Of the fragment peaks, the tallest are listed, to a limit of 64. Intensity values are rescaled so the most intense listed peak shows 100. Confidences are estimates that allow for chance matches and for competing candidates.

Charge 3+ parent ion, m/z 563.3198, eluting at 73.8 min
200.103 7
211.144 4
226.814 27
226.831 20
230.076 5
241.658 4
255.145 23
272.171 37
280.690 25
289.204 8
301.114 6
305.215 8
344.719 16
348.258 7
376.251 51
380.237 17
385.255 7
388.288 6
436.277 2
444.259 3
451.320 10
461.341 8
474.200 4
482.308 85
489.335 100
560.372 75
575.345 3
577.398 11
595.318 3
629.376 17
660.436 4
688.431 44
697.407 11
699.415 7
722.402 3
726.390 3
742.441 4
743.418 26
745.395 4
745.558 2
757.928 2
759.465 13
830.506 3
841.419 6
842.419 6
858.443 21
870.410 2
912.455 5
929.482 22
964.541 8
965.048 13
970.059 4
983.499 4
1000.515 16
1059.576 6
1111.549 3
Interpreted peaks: y2+ = 272.171; y3+ = 385.255; y4+ = 482.308; y4++ = 241.658; y5+ = 629.376; y6+ = 743.418; y7+ = 858.443; y8+ = 929.482; y9+ = 1000.515; b1+ = 376.251; b2+ = 489.335; b3+ = 560.372; b4+ = 688.431; b5+ = 759.465; b6+ = 830.506; b8+ = 1059.576; y2-NH3+ = 255.145; y6-NH3+ = 726.390; y7-NH3+ = 841.419; y8-NH3+ = 912.455; y9-NH3+ = 983.499; y10-NH3+ = 1111.549; b5-NH3+ = 742.441; a1+ = 348.258; a2+ = 461.341; a4+ = 660.436; internal AQ = 200.103; internal PI = 211.144; internal DN = 230.076; internal ADN = 301.114; internal DNFP = 474.200; intact tag = 305.215; y7-NH3+ 13C = 842.419
Potential peptides:
1) (tmtpro)-AIAQAADNFPIPR	firm
Molecular formula: C70[13C]7H123N19[15N]2O21
Precursor mass error: -0.1 ppm
Measured neutral mass: 1686.938 Da
Order not shown by the fragments: P12-R13

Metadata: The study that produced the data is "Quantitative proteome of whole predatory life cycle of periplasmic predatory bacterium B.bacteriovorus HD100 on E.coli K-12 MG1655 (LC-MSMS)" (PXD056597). Organism(s): Bdellovibrio bacteriovorus HD100. Experimental condition: strain: HD100 and K-12 MG1655; material: cell pellet; genotype: wild type; medium: Ca/HEPES buffer. Protein cleavage by trypsin. Acquisition was done on Orbitrap Fusion Lumos.